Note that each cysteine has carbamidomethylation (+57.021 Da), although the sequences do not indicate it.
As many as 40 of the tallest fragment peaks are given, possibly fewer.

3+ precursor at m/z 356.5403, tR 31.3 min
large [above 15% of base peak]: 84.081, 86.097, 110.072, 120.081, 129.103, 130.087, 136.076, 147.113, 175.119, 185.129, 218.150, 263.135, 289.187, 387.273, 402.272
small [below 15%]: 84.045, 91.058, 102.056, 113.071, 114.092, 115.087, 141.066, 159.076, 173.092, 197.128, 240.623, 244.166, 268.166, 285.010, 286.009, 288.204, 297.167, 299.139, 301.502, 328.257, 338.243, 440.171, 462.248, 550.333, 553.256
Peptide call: AAHCLLLAAK
Assignment confidence: 0.99
Elemental formula: C47H82N14O12S
Calculated monoisotopic mass: 1066.5957 Da
Precursor error: +3.1 ppm
Matched intensity: 49%
Observed mass: 1066.599 Da
Peak labels: 147.113 is y1, 218.150 is y2, 289.187 is y3, 402.272 is y4, 440.171 is b4, 553.256 is b5, 129.103 is y1-H2O, 130.087 is y1-NH3, 115.087 is a2, 84.081 is immonium K-NH3, 86.097 is immonium L/I, 110.072 is immonium H

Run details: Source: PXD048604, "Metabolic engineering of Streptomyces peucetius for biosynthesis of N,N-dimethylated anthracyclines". The sample was sourced from Streptomyces peucetius subsp. caesius. Protein cleavage by trypsin. Tandem mass spectra were obtained on Q Exactive HF by means of HCD fragmentation.